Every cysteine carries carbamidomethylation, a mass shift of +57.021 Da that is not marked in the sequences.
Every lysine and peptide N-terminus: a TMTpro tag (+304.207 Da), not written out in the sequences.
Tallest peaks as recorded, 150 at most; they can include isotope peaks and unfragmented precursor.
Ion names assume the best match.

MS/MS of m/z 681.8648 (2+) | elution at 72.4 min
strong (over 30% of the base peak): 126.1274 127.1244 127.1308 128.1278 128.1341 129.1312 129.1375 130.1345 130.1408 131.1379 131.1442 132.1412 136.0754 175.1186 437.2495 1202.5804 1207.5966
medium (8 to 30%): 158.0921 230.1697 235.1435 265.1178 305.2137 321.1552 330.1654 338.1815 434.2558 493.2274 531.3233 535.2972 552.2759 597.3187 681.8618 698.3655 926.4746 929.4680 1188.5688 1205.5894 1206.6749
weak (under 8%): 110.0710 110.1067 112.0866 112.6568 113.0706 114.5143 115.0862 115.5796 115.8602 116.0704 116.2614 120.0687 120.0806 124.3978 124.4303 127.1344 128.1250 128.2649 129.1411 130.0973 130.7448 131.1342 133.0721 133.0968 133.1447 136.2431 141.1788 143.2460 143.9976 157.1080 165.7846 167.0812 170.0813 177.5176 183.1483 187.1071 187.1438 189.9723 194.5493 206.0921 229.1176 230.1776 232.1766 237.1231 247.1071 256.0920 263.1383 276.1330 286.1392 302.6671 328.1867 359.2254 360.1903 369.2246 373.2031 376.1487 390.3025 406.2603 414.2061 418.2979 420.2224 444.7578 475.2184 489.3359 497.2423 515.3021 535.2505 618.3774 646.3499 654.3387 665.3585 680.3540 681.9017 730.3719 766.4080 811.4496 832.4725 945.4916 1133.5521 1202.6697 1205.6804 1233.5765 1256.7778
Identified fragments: 175.1186 = y1; 338.1815 = y2; 437.2495 = y3; 552.2759 = y4; 665.3585 = y5; 766.4080 = y6; 929.4680 = y7; 434.2558 = b1; 597.3187 = b2; 698.3655 = b3; 811.4496 = b4; 926.4746 = b5; 157.1080 = y1-H2O; 158.0921 = y1-NH3; 321.1552 = y2-NH3; 420.2224 = y3-NH3; 535.2505 = y4-NH3; 406.2603 = a1; 681.8618 = p^2+; 229.1176 = internal LD; 235.1435 = internal VY-CO; 237.1231 = internal YT-CO; 247.1071 = internal YT-H2O; 263.1383 = internal VY; 265.1178 = internal YT; 328.1867 = internal LDV; 330.1654 = internal TLD; 493.2274 = internal YTLD; 112.0866 = imm R-NH3; 136.0754 = imm Y; 305.2137 = cleaved tag; 126.1274 = reporter; 127.1244 = reporter; 127.1308 = reporter; 127.1344 = reporter; 128.1250 = reporter; 128.1278 = reporter; 128.1341 = reporter; 129.1312 = reporter; 129.1375 = reporter; 129.1411 = reporter; 130.1345 = reporter; 130.1408 = reporter; 131.1342 = reporter; 131.1379 = reporter; 131.1442 = reporter; 132.1412 = reporter; 133.1447 = reporter
Call: EYTLDVYR, probability 99%
PTMs: only the fixed ones; Precursor error: -0.1 ppm; Share of listed intensity explained: 78%; Bonds covered: 7 of 7; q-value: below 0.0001; Taxon: Mus musculus; Neutral mass: 1361.715 Da; Stretches of unproven order: none

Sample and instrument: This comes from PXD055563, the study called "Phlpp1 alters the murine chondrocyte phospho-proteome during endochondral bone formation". Organism(s): Mus musculus. Sample conditions: material: chondrocytes; extract: total protein (unenriched); fraction: 09. Proteins were proteolysed with trypsin. The data come from Orbitrap Fusion Lumos.